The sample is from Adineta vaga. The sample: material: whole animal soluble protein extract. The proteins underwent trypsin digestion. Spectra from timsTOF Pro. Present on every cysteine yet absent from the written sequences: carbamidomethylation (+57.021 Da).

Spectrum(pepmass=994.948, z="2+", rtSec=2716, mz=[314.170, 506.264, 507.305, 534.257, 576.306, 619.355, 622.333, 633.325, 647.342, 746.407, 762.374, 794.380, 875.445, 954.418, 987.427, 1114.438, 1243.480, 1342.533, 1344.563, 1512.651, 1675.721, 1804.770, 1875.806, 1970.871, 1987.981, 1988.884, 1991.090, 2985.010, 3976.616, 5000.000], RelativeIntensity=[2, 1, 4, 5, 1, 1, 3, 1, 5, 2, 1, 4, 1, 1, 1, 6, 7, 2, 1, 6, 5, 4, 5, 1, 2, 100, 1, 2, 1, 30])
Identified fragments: 507.305 [y(4)] | 622.333 [y(5)] | 794.380 [y(7)] | 954.418 [y(8)] | 1114.438 [y(9)] | 1243.480 [y(10)] | 1342.533 [y(11)] | 1512.651 [y(13)] | 1675.721 [y(14)] | 1804.770 [y(15)] | 1875.806 [y(16)] | 314.170 [b(3)] | 534.257 [b(5)] | 647.342 [b(6)] | 746.407 [b(7)] | 875.445 [b(8)] | 506.264 [a(5)] | 1988.884 [parent]
Likeliest peptide: IAEYGIVECCGDDKFGR (99%)
Modified residues: only the fixed ones | Elemental formula: C84H129N23O29S2 | Intensity explained: 78% | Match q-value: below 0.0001